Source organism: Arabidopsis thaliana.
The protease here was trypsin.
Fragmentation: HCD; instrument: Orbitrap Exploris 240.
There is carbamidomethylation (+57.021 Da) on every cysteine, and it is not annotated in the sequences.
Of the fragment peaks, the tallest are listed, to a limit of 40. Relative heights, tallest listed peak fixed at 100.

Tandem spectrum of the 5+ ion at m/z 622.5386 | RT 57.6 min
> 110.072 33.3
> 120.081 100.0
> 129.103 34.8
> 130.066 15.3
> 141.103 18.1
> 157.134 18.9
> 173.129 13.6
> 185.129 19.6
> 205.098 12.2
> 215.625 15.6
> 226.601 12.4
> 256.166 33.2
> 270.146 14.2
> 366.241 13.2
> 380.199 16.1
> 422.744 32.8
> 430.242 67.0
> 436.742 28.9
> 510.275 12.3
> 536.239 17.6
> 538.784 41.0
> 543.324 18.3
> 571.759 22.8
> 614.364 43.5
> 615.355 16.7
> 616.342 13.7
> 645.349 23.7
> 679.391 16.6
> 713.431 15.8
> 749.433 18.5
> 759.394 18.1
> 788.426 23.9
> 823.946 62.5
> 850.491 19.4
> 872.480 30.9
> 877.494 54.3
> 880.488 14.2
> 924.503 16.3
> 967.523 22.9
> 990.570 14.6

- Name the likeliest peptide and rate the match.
  1) LNHHLSGLFGVSSLAW(+31.99)TGHLVHVAIPASR [very likely]

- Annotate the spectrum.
  immonium H (110.072), immonium F (120.081), internal LA-CO (157.134), internal LA (185.129), internal FG (205.098), y4++ (215.625), b7++ (380.199), y4 (430.242), b8++ (436.742), b9++ (510.275), b10++ (538.784), y5 (543.324), y6 (614.364), y17+++ (616.342), y18+++ (645.349), y13++ (679.391), y7 (713.431), b7 (759.394), y14++ (788.426), y15++ (823.946), y8 (850.491), b8 (872.480), y16++ (880.488), y18++ (967.523)

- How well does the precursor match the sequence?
  Calculation gives m/z 622.5356, hence an error of +4.8 ppm.